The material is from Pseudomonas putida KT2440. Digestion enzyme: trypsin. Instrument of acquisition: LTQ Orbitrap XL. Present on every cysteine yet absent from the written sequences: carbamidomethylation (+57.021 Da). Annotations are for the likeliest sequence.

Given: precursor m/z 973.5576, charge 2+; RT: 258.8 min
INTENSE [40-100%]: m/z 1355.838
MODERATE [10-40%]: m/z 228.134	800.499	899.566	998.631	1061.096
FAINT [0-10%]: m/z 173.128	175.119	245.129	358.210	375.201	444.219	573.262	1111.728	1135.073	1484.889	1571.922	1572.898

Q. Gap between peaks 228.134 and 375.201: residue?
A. The residue matching the gap of 147.067 is phenylalanine (F), residue mass 147.068.

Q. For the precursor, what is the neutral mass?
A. Neutral mass = 2 × (m/z − 1.00728) = 1945.101 Da.

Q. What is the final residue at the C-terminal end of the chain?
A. It is arginine (R).

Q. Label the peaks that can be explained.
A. 175.119 [y1 +R], 800.499 [y7], 899.566 [y8 +V], 998.631 [y9 +V], 1111.728 [y10 +I], 1355.838 [y12 +PF], 1484.889 [y13 +E], 1571.922 [y14 +S], 228.134 [b2 +LN], 375.201 [b3 +F], 444.219 [b4-H2O], 573.262 [b5-H2O], 245.129 [int PF], 358.210 [int PFI]

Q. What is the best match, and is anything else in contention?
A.
1. LNFSEPFIVVGQTLLIR	confident, 99%

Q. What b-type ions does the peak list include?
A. b2 and b3.

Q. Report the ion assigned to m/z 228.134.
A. The ion b2 accounts for m/z 228.134: the first 2 residues (LN), charge 1+.

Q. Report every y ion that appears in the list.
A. y1, y7, y8, y9, y10, y12, y13 and y14.